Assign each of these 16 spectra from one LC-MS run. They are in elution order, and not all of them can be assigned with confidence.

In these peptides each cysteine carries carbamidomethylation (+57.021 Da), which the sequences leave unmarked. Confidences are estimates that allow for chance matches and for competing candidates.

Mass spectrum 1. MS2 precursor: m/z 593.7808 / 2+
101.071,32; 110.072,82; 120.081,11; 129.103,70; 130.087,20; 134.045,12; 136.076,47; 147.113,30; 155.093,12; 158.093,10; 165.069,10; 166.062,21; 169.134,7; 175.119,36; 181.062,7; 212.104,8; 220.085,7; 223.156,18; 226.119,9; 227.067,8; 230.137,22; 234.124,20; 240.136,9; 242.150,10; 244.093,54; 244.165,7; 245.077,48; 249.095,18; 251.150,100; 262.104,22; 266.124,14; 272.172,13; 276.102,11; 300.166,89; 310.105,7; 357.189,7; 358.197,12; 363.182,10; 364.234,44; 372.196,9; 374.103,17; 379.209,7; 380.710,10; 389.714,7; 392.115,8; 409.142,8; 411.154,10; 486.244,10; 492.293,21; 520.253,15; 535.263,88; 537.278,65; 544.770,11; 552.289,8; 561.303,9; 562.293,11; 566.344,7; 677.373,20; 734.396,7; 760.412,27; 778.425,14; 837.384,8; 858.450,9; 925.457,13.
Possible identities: {"LHLQGQTM[Oxidation]QD": 0.99}
Elemental formula: C48H79N15O18S
Monoisotopic mass: 1185.5448 Da
Protein: Ubiquitin-conjugating enzyme E2 Z (UBE2Z, Q9H832)
Ion assignments:
- immonium Q, 101.071
- immonium H, 110.072
- y1, 134.045
- a2, 223.156
- y2-H2O, 244.093
- y2-NH3, 245.077
- b2, 251.150
- y2, 262.104
- b3, 364.234
- int HLQ, 379.209
- b7-H2O++, 380.710
- b7++, 389.714
- y3-NH3, 392.115
- y3, 409.142
- b4, 492.293
- b6, 677.373
- b7-H2O, 760.412
- b7, 778.425
- b8, 925.457

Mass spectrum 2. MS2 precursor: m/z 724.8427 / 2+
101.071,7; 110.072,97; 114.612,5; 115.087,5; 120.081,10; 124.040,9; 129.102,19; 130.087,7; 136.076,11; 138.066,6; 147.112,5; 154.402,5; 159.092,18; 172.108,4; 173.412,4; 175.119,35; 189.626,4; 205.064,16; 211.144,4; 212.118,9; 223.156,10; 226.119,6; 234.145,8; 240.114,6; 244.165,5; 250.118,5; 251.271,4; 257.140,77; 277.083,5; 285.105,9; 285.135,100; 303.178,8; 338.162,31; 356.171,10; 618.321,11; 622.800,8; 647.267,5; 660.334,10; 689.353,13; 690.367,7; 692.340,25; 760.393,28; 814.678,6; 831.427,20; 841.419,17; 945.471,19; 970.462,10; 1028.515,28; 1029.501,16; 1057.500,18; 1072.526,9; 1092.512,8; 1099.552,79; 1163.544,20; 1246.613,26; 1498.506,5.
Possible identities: {"HFAM[Oxidation]NAAATAAAER isolated at M+1": 0.99}
Elemental formula: C60H94N20O20S
Monoisotopic mass: 1446.6674 Da
Protein: Angiomotin-like protein 1 (AMOTL1, Q8IY63)
Ion assignments:
- immonium H, 110.072
- immonium F, 120.081
- y1, 175.119
- a2, 257.140
- b2, 285.135
- b3-H2O, 338.162
- b3, 356.171
- y6, 618.321
- y7, 689.353
- precursor-CH4SO++, 692.340
- y8, 760.393
- y9, 831.427
- y10, 945.471
- y11-CH4SO, 1028.515
- y11, 1092.512
- y12-CH4SO, 1099.552
- y12, 1163.544
- y13-CH4SO, 1246.613

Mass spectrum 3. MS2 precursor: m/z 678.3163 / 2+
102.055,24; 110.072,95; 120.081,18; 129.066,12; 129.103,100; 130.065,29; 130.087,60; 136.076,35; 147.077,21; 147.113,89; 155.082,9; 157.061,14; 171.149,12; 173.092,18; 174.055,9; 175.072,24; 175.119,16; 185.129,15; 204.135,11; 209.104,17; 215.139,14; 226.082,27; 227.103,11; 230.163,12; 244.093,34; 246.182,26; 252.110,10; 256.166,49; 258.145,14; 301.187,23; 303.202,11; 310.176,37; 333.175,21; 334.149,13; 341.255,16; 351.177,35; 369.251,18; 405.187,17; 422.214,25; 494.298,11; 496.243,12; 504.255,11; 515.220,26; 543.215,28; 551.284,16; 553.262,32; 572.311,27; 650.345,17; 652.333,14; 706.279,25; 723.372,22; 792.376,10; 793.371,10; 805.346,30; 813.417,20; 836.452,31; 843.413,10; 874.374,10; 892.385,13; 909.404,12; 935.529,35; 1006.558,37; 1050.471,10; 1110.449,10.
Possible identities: {"SSSSGHYVSW[Dioxidation]VK": 0.90}
Elemental formula: C59H86N16O21
Monoisotopic mass: 1354.6153 Da
Protein: Ubiquitin carboxyl-terminal hydrolase 14 (USP14, P54578)
Ion assignments:
- immonium H, 110.072
- y1-H2O, 129.103
- y1-NH3, 130.087
- immonium Y, 136.076
- a2, 147.077
- y1, 147.113
- b2-H2O, 157.061
- b2, 175.072
- b3-H2O, 244.093
- y2, 246.182
- y8++, 504.255
- a6, 515.220
- b6, 543.215
- y4, 551.284
- y5, 650.345
- b7, 706.279
- b8, 805.346
- y6, 813.417
- b9-H2O, 874.374
- b9, 892.385
- b10, 1110.449

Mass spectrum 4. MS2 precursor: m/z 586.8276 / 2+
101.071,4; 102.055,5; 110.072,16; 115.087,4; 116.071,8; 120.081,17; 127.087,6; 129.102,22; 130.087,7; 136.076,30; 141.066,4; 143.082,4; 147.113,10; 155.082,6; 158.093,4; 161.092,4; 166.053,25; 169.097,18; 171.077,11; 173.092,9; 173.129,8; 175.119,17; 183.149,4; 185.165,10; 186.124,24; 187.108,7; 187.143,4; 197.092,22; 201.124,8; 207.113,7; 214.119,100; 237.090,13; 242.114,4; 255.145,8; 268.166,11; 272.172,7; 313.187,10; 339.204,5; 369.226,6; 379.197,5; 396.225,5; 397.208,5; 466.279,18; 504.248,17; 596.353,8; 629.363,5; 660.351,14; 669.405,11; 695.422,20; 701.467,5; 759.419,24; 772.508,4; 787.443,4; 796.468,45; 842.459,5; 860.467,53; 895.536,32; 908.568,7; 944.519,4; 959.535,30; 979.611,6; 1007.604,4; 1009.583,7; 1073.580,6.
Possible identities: {"VNVTVRPGLAM[Oxidation]": 0.99}
Elemental formula: C50H89N15O15S
Monoisotopic mass: 1171.6383 Da
Ion assignments:
- y1-CH4SO, 102.055
- int PG-CO, 127.087
- int PG, 155.082
- y1, 166.053
- y2-CH4SO, 173.092
- int VT-CO, 173.129
- a2, 186.124
- b2-NH3, 197.092
- int VT, 201.124
- b2, 214.119
- y2, 237.090
- int PGL, 268.166
- b3, 313.187
- int PGLA, 339.204
- b4-H2O, 396.225
- b4-NH3, 397.208
- y5, 504.248
- y6-CH4SO, 596.353
- y6, 660.351
- b6, 669.405
- y7-CH4SO, 695.422
- y7, 759.419
- y8-CH4SO, 796.468
- y8-H2O, 842.459
- y8, 860.467
- y9-CH4SO, 895.536
- y9, 959.535
- a10, 979.611
- b10, 1007.604
- y10-CH4SO, 1009.583
- y10, 1073.580

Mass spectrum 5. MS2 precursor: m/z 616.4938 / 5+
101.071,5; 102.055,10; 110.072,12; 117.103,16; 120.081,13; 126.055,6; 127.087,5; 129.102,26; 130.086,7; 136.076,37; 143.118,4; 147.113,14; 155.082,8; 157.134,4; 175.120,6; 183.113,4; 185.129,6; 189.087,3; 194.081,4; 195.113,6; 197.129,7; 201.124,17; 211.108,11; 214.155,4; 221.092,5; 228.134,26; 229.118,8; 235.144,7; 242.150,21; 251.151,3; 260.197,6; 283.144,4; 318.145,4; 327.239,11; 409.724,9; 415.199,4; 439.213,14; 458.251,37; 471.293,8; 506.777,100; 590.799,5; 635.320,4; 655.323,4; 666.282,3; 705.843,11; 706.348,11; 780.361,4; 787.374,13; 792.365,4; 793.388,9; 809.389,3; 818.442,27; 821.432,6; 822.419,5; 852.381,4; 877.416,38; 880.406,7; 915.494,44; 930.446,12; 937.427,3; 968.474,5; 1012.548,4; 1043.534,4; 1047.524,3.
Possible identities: {"VQIDTFKENENGEYTEHLHSASCQIK isolated at M+1": 0.50, "VQIDTFKQN[Deamidated]ENGEYTEHLHSASCQIK isolated at M+1": 0.15, "VQIDTFKQNEN[Deamidated]GEYTEHLHSASCQIK isolated at M+1": 0.15, "VQIDTFKQ[Deamidated]NENGEYTEHLHSASCQIK isolated at M+1": 0.05}
Ion assignments for the first candidate:
- immonium Q, 101.071
- immonium E, 102.055
- immonium H, 110.072
- immonium F, 120.081
- y1-H2O, 129.102
- y1-NH3, 130.086
- immonium Y, 136.076
- y1, 147.113
- b2-NH3, 211.108
- b2, 228.134
- y2, 260.197
- y10++, 590.799
- y5, 635.320
- y11++, 655.323
- y12++, 705.843
- y12++ isotope, 706.348
- y13++, 787.374
- y7, 793.388
- y15++, 880.406
- y8, 930.446
- y16++, 937.427
- y9, 1043.534

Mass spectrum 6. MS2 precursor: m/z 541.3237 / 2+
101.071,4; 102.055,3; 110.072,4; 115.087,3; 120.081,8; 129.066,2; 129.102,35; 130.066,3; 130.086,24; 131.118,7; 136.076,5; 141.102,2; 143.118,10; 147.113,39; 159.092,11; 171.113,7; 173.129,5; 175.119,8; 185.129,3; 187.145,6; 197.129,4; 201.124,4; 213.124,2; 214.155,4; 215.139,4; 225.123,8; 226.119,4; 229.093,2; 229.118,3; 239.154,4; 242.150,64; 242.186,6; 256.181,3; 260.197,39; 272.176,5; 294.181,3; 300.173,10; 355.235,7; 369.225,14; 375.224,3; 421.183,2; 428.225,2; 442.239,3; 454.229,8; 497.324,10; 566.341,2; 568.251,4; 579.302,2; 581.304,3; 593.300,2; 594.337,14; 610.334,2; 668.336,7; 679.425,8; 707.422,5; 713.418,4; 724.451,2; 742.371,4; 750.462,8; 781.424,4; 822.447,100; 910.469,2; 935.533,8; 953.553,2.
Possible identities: {"[Formyl]-AIRPQIDLK": 0.75}
Ion assignments:
- immonium Q, 101.071
- y1-H2O, 129.102
- y1-NH3, 130.086
- y1, 147.113
- a2, 185.129
- int ID-CO, 201.124
- b2, 213.124
- int QI-CO, 214.155
- int PQ, 226.119
- int ID, 229.118
- int QI, 242.150
- y2-H2O, 242.186
- y2, 260.197
- y5-NH3++, 300.173
- b3, 369.225
- y3, 375.224
- int PQID, 454.229
- a5, 566.341
- b5, 594.337
- a6, 679.425
- b6, 707.422
- y6, 713.418
- b7, 822.447
- b8, 935.533

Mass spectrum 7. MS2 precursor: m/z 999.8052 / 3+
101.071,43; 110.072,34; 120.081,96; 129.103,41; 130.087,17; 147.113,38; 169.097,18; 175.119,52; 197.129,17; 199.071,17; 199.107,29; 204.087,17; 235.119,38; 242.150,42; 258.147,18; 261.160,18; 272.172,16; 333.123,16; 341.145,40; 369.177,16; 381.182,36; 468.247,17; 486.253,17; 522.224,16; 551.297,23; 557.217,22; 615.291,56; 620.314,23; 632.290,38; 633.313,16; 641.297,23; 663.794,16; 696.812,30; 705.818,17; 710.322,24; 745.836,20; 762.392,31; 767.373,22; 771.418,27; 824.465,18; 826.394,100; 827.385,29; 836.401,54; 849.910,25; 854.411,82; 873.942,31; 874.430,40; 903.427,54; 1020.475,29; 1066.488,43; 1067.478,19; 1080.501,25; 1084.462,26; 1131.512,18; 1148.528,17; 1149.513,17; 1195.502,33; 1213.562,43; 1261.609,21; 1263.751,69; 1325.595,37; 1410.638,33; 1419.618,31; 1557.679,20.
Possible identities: {"HPVTGQFSPENSEFILQEEPNPHM[Oxidation]SK isolated at M+2": 0.99}
Elemental formula: C131H195N35O44S
Monoisotopic mass: 2994.3818 Da
Protein: Pleckstrin homology domain-containing family A member 7 (PLEKHA7, Q6IQ23)
Ion assignments:
- immonium Q, 101.071
- immonium H, 110.072
- immonium F, 120.081
- y1-H2O, 129.103
- y1-NH3, 130.087
- y1, 147.113
- int PV, 197.129
- b2, 235.119
- int LQ, 242.150
- int VTG, 258.147
- int FI, 261.160
- int PEN, 341.145
- y3, 381.182
- y5-CH4SO, 551.297
- int PENSE, 557.217
- y5, 615.291
- b6, 620.314
- b12-H2O++, 632.290
- b12++, 641.297
- b13-H2O++, 696.812
- b13++, 705.818
- y7-CH4SO, 762.392
- b7, 767.373
- y7, 826.394
- b15-NH3++, 827.385
- b8-H2O, 836.401
- b8, 854.411
- y9-CH4SO, 1020.475
- b10, 1080.501
- y9, 1084.462
- y10-CH4SO, 1148.528
- y10-NH3, 1195.502
- y11-CH4SO, 1261.609
- y11, 1325.595
- b13, 1410.638
- b14, 1557.679

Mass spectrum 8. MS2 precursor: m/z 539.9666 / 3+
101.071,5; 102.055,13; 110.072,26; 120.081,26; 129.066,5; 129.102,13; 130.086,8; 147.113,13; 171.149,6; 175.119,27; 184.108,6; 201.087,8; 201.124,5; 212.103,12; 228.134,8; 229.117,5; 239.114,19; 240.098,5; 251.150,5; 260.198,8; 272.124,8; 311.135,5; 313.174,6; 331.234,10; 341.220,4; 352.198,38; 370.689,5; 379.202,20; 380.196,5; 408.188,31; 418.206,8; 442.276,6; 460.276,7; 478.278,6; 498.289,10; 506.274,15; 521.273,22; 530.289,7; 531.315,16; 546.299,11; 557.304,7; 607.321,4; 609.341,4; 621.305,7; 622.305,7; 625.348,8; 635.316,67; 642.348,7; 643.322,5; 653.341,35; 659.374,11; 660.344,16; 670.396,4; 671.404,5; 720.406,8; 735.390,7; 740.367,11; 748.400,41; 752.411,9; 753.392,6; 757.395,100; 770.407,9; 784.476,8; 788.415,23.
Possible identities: {"[Formyl]-ELHINLIPNKQDR": 0.90}
Elemental formula: C70H116N22O22
Monoisotopic mass: 1616.8635 Da
Protein: Heat shock protein HSP 90-alpha (HSP90AA1, P07900)
Ion assignments:
- immonium Q, 101.071
- immonium E, 102.055
- immonium H, 110.072
- y1, 175.119
- int PN-CO, 184.108
- int PN, 212.103
- int IN, 228.134
- int LH, 251.150
- int INL, 341.220
- y6-NH3++, 370.689
- y6++, 379.202
- a3, 380.196
- b3, 408.188
- y3, 418.206
- int LHIN, 478.278
- b4, 521.273
- y4, 546.299
- a5, 607.321
- b5, 635.316
- y5-NH3, 643.322
- y5, 660.344
- a6, 720.406
- y6-NH3, 740.367
- b6, 748.400
- y6, 757.395

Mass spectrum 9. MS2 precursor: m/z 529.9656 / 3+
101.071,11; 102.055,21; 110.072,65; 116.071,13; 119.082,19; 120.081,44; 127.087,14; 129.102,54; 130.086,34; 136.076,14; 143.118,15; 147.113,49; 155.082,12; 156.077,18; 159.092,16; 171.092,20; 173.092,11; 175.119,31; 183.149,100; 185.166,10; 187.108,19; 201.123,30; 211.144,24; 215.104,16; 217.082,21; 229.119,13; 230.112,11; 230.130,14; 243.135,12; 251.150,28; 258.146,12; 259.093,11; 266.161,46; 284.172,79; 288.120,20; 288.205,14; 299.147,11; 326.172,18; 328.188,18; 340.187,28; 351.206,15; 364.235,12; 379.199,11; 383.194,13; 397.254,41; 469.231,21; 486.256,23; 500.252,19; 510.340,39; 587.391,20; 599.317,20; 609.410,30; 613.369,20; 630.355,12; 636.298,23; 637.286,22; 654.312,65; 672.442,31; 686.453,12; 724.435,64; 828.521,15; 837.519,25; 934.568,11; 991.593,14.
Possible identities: {"PIEEQGPLDVIIHK": 0.99}
Elemental formula: C72H118N18O22
Monoisotopic mass: 1586.8668 Da
Protein: Inositol-tetrakisphosphate 1-kinase (ITPK1, Q13572)
Ion assignments:
- immonium Q, 101.071
- immonium E, 102.055
- immonium H, 110.072
- int GP-CO, 127.087
- y1-H2O, 129.102
- y1-NH3, 130.086
- y1, 147.113
- int GP, 155.082
- a2, 183.149
- int DV-CO, 187.108
- int LD-CO, 201.123
- b2, 211.144
- int DV, 215.104
- int LD, 229.119
- int IE, 243.135
- int IH, 251.150
- int EE, 259.093
- y2-H2O, 266.161
- y2, 284.172
- int PLD, 326.172
- int LDV, 328.188
- b3, 340.187
- int IIH, 364.235
- int GPLD, 383.194
- y3, 397.254
- b4, 469.231
- y4, 510.340
- y5, 609.410
- b6-H2O, 636.298
- b6-NH3, 637.286
- b6, 654.312
- y6, 724.435
- y7, 837.519
- y8, 934.568
- y9, 991.593

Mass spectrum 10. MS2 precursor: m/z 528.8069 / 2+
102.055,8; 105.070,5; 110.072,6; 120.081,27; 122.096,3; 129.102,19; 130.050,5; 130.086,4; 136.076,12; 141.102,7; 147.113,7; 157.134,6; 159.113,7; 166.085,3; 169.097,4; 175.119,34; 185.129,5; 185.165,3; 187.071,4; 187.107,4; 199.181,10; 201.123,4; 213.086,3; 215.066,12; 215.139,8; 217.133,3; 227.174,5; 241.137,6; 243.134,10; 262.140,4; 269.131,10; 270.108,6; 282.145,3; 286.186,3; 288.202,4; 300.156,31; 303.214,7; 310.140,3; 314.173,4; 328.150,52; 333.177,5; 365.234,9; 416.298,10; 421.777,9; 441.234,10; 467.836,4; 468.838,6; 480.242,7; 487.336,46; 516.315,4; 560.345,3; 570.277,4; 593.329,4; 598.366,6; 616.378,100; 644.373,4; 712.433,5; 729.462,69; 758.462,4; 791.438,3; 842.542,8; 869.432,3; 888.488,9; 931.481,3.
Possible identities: {"[Formyl]-GELLEAIKR": 0.90}
Elemental formula: C46H81N13O15
Monoisotopic mass: 1055.5975 Da
Protein: Superoxide dismutase [Mn], mitochondrial (SOD2, P04179)
Ion assignments:
- immonium E, 102.055
- int AI-CO, 157.134
- y1, 175.119
- int AI, 185.129
- a2, 187.071
- int LL-CO, 199.181
- b2, 215.066
- int EL-CO, 215.139
- int LL, 227.174
- int EL, 243.134
- y2-NH3, 286.186
- a3, 300.156
- y2, 303.214
- b3-H2O, 310.140
- int LEA, 314.173
- b3, 328.150
- y6++, 365.234
- y3, 416.298
- y7++, 421.777
- b4, 441.234
- y4, 487.336
- b5, 570.277
- y5-H2O, 598.366
- y5, 616.378
- y6-NH3, 712.433
- y6, 729.462
- y7, 842.542

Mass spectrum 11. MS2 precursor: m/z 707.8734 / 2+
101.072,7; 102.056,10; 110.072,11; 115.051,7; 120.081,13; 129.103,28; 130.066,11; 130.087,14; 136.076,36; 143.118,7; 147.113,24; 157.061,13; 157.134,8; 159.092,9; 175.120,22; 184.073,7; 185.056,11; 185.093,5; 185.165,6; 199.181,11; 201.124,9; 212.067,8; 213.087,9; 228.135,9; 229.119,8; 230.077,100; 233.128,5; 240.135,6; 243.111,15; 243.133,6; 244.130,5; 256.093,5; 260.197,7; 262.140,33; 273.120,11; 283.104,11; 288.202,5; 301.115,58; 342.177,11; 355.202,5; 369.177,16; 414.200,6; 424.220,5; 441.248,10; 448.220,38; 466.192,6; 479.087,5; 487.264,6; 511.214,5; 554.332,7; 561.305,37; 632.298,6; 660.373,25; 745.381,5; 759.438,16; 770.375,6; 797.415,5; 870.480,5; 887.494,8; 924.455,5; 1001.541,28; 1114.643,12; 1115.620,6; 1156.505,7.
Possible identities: {"NN[Deamidated]ALNQVVLWDK": 0.70, "N[Deamidated]NALNQVVLWDK": 0.30}
Protein: Signal peptidase complex subunit 3 (SPCS3, P61009)
Ion assignments for the first candidate:
- immonium Q, 101.072
- y1-H2O, 129.103
- y1-NH3, 130.087
- y1, 147.113
- immonium W, 159.092
- b2-H2O, 212.067
- int LN, 228.135
- b2, 230.077
- int NQ, 243.111
- y2-H2O, 244.130
- y2, 262.140
- a3, 273.120
- b3-H2O, 283.104
- b3, 301.115
- int NQV, 342.177
- b4, 414.200
- int NQVV, 441.248
- y3, 448.220
- b5-NH3, 511.214
- y4, 561.305
- y5, 660.373
- y6, 759.438
- y7-NH3, 870.480
- y7, 887.494
- y8, 1001.541

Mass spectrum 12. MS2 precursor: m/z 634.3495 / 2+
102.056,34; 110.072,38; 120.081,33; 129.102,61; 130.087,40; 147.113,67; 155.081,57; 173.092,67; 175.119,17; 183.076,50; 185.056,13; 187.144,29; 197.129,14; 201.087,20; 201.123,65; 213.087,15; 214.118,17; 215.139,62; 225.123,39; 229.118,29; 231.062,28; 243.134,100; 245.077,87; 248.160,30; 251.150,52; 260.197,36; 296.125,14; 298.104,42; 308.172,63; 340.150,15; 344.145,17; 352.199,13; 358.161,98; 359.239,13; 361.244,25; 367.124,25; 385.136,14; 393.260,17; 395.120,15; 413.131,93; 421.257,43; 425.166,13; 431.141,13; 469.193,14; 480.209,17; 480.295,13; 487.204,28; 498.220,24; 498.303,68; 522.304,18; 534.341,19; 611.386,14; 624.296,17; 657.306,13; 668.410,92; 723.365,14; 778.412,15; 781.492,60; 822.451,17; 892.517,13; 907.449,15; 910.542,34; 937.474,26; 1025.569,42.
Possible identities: {"[Formyl]-TLDELGIHLTK": 0.75, "T[Formyl]LDELGIHLTK": 0.10}
Protein: 116 kDa U5 small nuclear ribonucleoprotein component (EFTUD2, Q15029)
Ion assignments for the first candidate:
- a1, 102.056
- immonium H, 110.072
- y1-H2O, 129.102
- y1-NH3, 130.087
- y1, 147.113
- int LD-CO, 201.123
- a2, 215.139
- b2-H2O, 225.123
- int LD, 229.118
- b2, 243.134
- int DE, 245.077
- y2, 248.160
- int IH, 251.150
- int GIH, 308.172
- b3-H2O, 340.150
- int HLT, 352.199
- b3, 358.161
- y3, 361.244
- int LGIH, 421.257
- b4-H2O, 469.193
- y4-H2O, 480.295
- b4, 487.204
- y4, 498.303
- y5, 611.386
- b6, 657.306
- y6, 668.410
- y7, 781.492
- y8-H2O, 892.517
- b8, 907.449
- y8, 910.542
- y9, 1025.569

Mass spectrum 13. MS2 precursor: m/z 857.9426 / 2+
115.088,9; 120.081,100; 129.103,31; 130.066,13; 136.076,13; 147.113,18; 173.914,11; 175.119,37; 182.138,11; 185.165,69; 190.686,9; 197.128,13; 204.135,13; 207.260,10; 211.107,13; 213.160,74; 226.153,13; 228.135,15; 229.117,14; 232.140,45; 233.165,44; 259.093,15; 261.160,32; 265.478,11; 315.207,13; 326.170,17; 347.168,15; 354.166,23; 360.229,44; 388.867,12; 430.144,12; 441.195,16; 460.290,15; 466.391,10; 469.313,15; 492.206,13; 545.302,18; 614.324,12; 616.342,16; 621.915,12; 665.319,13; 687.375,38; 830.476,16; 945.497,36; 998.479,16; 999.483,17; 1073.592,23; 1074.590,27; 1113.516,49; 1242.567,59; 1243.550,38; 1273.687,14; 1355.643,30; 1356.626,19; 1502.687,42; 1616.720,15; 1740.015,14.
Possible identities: {"VIFLEDD[Dehydrated]DVAAVVDGR": 0.45, "VIFLEDDD[Dehydrated]VAAVVDGR": 0.45}
Protein: Glutamine--fructose-6-phosphate aminotransferase [isomerizing] 1 (GFPT1, Q06210)
Ion assignments for the first candidate:
- immonium F, 120.081
- y1, 175.119
- a2, 185.165
- b2, 213.160
- y2, 232.140
- int IF-CO, 233.165
- int IF, 261.160
- y3, 347.168
- b3, 360.229
- y5, 545.302
- y6, 616.342
- y7, 687.375
- y10, 998.479
- y10 isotope, 999.483
- y11, 1113.516
- y12, 1242.567
- y13, 1355.643

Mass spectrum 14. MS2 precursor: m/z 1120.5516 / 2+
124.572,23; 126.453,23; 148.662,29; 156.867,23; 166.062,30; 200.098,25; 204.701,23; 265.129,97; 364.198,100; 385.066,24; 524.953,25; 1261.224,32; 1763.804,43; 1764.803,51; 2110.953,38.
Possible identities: {"[Formyl]-HVVLPVDDDSDLNVVASFDR": 0.40}
Ion assignments:
- b1, 166.062
- b2, 265.129
- b3, 364.198
- y16, 1763.804
- y16 isotope, 1764.803

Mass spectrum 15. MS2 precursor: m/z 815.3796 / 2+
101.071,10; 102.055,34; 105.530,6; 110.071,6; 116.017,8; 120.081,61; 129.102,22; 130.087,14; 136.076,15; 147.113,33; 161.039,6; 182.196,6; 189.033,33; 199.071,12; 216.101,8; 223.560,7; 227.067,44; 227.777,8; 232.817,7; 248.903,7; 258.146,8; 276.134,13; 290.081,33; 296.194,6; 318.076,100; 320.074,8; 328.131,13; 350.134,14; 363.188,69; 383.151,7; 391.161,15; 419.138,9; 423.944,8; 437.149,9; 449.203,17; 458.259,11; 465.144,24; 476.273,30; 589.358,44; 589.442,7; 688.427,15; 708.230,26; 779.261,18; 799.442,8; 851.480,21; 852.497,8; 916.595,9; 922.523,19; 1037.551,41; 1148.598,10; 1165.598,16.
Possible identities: {"[Formyl]-CEFQDAYVLLSEK": 0.90}
Elemental formula: C72H108N16O25S
Monoisotopic mass: 1628.7392 Da
Protein: 60 kDa heat shock protein, mitochondrial (HSPD1, P10809)
Ion assignments:
- immonium Q, 101.071
- immonium E, 102.055
- immonium F, 120.081
- y1-H2O, 129.102
- y1-NH3, 130.087
- immonium Y, 136.076
- y1, 147.113
- a1, 161.039
- b1, 189.033
- y2-H2O, 258.146
- int FQ, 276.134
- a2, 290.081
- b2, 318.076
- int DAY, 350.134
- y3, 363.188
- int FQD, 391.161
- a3, 437.149
- int DAYV, 449.203
- y4-H2O, 458.259
- b3, 465.144
- y4, 476.273
- y5, 589.358
- y6, 688.427
- b5, 708.230
- b6, 779.261
- y7, 851.480
- y8, 922.523
- y9, 1037.551
- y10-NH3, 1148.598
- y10, 1165.598

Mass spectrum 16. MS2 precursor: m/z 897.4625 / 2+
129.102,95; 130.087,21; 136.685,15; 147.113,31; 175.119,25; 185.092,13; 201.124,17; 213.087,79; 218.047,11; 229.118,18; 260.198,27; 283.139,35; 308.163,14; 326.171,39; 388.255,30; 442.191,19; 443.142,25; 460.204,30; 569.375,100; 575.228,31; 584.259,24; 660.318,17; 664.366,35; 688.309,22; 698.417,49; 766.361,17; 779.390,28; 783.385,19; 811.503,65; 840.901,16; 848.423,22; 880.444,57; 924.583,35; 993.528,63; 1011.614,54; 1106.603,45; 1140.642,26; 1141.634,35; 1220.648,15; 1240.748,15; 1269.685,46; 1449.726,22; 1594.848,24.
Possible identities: {"[Formyl]-TSKDDLLLTDFEGALK": 0.65, "TS[Formyl]KDDLLLTDFEGALK": 0.10, "T[Formyl]SKDDLLLTDFEGALK": 0.05}
Protein: Rab GTPase-activating protein 1 (RABGAP1, Q9Y3P9)
Ion assignments for the first candidate:
- y1-H2O, 129.102
- y1-NH3, 130.087
- y1, 147.113
- y2, 260.198
- y4, 388.255
- b4-H2O, 442.191
- b4, 460.204
- b5, 575.228
- a6, 660.318
- y6, 664.366
- b6, 688.309
- y7, 779.390
- b7-H2O, 783.385
- y8, 880.444
- y9, 993.528
- y10, 1106.603
- y13, 1449.726

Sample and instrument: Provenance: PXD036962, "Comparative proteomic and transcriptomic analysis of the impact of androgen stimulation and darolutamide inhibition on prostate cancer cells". Taxonomy: Homo sapiens. The sample: strain: VCaP; material: prostate cancer cell line. Enzyme used for proteolysis: trypsin. Precursors were fragmented using HCD; instrument: Q Exactive Plus.